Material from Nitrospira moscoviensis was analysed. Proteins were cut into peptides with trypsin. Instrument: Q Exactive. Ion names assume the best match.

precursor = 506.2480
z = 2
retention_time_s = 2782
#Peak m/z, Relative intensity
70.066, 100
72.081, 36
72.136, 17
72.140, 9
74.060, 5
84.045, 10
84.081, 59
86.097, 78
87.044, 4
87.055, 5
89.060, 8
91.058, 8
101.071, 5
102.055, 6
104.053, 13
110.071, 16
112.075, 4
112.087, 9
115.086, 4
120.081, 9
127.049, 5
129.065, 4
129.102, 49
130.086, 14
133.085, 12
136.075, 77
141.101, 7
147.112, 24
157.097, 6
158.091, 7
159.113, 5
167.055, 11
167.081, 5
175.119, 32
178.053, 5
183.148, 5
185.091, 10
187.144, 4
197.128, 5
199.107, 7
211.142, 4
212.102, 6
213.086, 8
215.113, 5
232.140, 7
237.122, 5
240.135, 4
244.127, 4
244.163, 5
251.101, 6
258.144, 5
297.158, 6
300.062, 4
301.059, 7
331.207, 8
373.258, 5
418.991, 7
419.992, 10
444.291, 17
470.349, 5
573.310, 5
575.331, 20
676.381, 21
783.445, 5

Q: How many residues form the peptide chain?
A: The peptide is 9 residues long.

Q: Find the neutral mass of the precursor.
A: 1010.481 Da, i.e. (m/z − 1.00728) × 2.

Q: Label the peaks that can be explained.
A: 175.119 [y(1)], 232.140 [y(2)], 331.207 [y(3)], 444.291 [y(4)], 575.331 [y(5)], 676.381 [y(6)], 158.091 [y(1)-NH3], 215.113 [y(2)-NH3], 72.081 [V immonium], 74.060 [T immonium], 86.097 [L/I immonium], 104.053 [M immonium], 112.087 [R-NH3 immonium], 136.075 [Y immonium]

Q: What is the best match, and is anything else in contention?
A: GDYTMLVGR
Probability correct: 0.99

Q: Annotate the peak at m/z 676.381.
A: The peak at m/z 676.381 is assigned to y(6), which represents the last 6 residues (TMLVGR), charge 1+.